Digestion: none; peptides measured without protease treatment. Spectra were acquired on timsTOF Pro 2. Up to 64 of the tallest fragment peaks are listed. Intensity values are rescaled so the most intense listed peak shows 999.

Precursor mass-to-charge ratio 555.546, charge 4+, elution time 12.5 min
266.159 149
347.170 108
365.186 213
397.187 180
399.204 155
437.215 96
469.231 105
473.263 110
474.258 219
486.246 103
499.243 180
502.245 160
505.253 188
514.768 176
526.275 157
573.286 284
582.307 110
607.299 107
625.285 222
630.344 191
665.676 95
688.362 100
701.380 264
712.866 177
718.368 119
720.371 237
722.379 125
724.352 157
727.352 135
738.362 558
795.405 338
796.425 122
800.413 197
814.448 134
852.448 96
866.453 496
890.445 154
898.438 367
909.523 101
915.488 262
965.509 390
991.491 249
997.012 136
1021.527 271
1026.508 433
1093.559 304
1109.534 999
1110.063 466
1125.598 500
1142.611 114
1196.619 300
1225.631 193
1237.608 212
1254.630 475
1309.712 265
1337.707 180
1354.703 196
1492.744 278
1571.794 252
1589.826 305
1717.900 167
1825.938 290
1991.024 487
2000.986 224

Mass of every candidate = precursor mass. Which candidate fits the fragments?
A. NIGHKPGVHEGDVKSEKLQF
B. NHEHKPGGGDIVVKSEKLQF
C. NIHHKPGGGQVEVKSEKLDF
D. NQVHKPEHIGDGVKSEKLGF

Best fit: C
Totals of matched b and y ions: 1 for A, 0 for B, 17 for C and 0 for D.

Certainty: 99%
Ion assignments: 266.159 -> int(HK), 347.170 -> b3-H2O+, 365.186 -> b3+, 473.263 -> int(KSEK), 474.258 -> y8-H2O++, 486.246 -> int(EKLD), 502.245 -> b4+, 505.253 -> y4-NH3+, 573.286 -> y16+++, 630.344 -> b5+, 718.368 -> y13++, 720.371 -> y6-H2O+, 738.362 -> y6+, 795.405 -> y15++, 866.453 -> y7+, 898.438 -> b9+, 965.509 -> y8+, 1026.508 -> b10+, 1110.063 -> p++, 1125.598 -> b11+, 1237.608 -> b12-NH3+, 1254.630 -> b12+, 1492.744 -> y14+, 1571.794 -> y15-H2O+, 1589.826 -> y15+, 1717.900 -> y16+, 1825.938 -> b17+